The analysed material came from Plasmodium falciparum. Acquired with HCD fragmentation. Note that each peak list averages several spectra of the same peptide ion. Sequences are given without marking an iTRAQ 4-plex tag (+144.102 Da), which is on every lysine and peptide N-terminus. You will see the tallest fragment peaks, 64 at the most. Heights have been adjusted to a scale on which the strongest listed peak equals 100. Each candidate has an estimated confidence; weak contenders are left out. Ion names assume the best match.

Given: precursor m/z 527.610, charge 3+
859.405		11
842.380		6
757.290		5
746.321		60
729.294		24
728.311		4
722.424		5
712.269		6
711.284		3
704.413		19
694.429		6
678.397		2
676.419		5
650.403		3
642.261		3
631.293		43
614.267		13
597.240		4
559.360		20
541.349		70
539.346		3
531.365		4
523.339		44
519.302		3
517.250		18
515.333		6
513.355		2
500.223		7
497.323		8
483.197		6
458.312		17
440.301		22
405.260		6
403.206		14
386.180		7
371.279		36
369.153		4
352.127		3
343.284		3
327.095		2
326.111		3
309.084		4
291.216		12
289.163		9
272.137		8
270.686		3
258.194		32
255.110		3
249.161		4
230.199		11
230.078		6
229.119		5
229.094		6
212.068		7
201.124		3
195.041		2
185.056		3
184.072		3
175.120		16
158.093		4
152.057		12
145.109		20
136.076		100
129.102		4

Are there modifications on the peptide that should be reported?
None.

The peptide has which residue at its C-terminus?
R = arginine.

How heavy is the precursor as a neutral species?
1579.808 Da, which is the difference m/z − 1.00728 multiplied by 3.

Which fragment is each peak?
immonium Y (136.076); whole tag (145.109); y1-NH3 (158.093); y1 (175.120); int IS (201.124); int NN (229.094); int ID (229.119); int DN (230.078); a1 (230.199); b1 (258.194); y2-NH3 (272.137); y2 (289.163); a2 (343.284); b2 (371.279); y3-NH3 (386.180); y3 (403.206); b3-H2O (440.301); b3 (458.312); y4-NH3 (500.223); y4 (517.250); a4 (531.365); b4-H2O (541.349); b4 (559.360); y5-NH3 (614.267); y5 (631.293); a5 (694.429); b5-H2O (704.413); b5 (722.424); y6-H2O (728.311); y6-NH3 (729.294); y6 (746.321); y7-NH3 (842.380); y7 (859.405)

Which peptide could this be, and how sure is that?
IISTYIDNNNNR 99%

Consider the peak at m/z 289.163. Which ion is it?
The peak at m/z 289.163 comes from y2, that is, the last 2 residues (NR), charge 1+.

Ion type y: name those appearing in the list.
y1, y2, y3, y4, y5, y6 and y7.

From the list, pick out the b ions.
b1, b2, b3, b4 and b5.